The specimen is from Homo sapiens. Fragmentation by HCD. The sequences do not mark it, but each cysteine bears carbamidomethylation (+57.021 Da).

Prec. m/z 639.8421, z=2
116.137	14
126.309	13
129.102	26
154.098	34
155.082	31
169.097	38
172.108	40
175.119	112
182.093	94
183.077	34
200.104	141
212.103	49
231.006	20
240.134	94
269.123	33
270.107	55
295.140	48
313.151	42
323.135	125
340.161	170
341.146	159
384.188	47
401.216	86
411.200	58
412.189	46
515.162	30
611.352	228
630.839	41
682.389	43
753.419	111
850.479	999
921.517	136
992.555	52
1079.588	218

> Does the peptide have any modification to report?
None to report.

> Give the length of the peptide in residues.
Its length is 13 residues.

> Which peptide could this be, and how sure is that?
QASAAPAAPLPER
Estimated probability: 0.99
Competing matches: none

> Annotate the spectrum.
850.48: y8
611.35: y5
1079.59: y11
340.16: b4-H2O
341.15: b4-NH3
200.10: b2
921.52: y9
175.12: y1
182.09: b2-H2O
240.13: int(AAP)
401.22: y3
411.20: b5-H2O
270.11: b3-NH3
992.56: y10
384.19: y3-NH3
682.39: y6
630.84: precursor-H2O 2+
172.11: a2
169.10: int(AP)
183.08: b2-NH3
269.12: b3-H2O

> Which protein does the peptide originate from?
Equilibrative nucleoside transporter 1 (SLC29A1, Q99808), residues 61 to 73.

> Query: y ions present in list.
y1, y3, y5, y6, y8, y9, y10 and y11.